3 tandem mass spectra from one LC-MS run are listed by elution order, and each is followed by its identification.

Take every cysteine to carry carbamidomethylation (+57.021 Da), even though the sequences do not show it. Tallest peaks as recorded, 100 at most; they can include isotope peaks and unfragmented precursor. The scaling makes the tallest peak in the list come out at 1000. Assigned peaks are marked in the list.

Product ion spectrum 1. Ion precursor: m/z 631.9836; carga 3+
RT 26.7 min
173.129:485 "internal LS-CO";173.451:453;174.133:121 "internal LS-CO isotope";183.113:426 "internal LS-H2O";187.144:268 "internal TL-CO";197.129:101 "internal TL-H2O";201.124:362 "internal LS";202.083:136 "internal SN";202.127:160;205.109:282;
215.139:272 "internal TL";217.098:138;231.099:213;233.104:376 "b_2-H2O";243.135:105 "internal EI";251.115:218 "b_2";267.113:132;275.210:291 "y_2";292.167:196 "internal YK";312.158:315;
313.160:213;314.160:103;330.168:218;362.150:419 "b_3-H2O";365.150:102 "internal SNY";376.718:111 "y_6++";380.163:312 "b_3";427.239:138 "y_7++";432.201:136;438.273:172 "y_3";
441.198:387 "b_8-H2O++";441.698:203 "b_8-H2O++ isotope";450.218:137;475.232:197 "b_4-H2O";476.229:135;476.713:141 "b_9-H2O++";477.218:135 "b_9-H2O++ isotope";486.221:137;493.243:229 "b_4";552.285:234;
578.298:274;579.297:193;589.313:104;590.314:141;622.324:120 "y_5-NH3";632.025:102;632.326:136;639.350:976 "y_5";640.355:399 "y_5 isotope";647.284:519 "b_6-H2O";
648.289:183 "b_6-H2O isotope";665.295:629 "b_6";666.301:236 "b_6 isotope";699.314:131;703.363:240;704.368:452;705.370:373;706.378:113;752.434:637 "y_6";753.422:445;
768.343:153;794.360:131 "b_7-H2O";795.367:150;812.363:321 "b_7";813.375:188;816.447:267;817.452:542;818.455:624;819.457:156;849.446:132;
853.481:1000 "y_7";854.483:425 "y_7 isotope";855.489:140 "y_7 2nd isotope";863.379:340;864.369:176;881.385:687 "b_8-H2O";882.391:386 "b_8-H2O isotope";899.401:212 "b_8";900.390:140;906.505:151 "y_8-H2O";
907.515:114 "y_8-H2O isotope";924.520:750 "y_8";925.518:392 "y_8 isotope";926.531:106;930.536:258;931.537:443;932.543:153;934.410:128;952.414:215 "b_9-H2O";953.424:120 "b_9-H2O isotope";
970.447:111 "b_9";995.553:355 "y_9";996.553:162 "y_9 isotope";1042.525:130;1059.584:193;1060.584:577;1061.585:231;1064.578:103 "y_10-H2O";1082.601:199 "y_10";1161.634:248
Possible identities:
- (+42.01)-AHEIGDFSAATLSNYKK - 85%
Intensity explained: 59%

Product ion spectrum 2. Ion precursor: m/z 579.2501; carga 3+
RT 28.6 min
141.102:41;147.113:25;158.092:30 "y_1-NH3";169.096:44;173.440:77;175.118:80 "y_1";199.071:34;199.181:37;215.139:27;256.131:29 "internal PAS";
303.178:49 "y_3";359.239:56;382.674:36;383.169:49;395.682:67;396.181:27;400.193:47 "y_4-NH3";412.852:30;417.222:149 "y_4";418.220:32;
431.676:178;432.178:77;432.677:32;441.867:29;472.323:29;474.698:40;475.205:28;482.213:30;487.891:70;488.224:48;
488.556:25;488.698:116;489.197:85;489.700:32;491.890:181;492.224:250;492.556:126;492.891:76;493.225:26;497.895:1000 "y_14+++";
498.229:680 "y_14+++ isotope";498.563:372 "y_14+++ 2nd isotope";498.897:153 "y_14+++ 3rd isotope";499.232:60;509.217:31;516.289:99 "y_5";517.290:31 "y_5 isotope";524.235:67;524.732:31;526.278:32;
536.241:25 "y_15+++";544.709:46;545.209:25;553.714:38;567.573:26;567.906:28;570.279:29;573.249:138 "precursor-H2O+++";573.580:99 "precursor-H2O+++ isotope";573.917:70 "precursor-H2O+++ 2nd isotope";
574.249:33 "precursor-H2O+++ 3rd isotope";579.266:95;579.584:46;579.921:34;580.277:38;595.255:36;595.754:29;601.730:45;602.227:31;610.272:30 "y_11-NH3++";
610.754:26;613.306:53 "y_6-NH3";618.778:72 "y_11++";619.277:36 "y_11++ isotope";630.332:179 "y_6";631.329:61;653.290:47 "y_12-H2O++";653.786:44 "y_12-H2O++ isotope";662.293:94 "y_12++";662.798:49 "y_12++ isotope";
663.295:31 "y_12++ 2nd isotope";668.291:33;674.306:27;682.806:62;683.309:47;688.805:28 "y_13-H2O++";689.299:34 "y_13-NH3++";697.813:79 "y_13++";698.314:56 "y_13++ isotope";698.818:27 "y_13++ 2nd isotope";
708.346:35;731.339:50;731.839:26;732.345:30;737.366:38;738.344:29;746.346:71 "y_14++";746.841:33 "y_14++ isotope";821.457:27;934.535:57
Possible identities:
- EDPASPWLGDNVNAGR with a calcium ion in place of two protons (+37.947 Da); the site is not settled - 90%

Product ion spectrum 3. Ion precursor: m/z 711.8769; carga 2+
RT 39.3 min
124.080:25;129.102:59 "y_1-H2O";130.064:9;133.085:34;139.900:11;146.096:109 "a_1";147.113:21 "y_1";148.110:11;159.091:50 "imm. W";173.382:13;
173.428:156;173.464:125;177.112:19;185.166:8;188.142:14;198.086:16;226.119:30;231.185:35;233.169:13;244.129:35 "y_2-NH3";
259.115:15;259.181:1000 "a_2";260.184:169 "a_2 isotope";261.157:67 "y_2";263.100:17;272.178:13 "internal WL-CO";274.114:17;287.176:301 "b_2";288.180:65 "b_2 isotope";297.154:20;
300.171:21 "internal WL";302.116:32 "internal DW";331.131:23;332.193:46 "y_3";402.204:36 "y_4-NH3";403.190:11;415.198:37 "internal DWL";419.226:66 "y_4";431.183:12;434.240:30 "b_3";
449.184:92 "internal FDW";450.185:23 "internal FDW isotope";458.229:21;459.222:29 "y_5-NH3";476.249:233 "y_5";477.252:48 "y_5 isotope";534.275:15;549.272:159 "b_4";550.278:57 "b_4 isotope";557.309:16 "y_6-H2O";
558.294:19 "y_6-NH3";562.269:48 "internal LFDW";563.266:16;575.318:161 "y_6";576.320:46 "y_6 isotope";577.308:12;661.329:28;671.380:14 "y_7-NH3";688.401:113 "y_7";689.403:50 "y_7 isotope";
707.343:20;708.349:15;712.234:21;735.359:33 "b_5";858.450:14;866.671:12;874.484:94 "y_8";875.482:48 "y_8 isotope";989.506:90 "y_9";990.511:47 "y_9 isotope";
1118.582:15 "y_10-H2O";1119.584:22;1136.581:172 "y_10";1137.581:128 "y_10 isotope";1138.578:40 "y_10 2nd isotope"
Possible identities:
- (+26.02)-FLFDWLVGSANK - 85%
Intensity explained: 83%

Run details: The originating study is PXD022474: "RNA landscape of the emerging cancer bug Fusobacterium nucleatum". Species sampled: Fusobacterium nucleatum subsp. nucleatum ATCC 23726. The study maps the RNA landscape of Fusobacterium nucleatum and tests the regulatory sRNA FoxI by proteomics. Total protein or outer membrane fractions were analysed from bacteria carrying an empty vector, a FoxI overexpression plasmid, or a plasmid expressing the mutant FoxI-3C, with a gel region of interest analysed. Recorded for this sample: strain: ATCC 23726. For digestion, trypsin was used. Instrument: Orbitrap Fusion, HCD.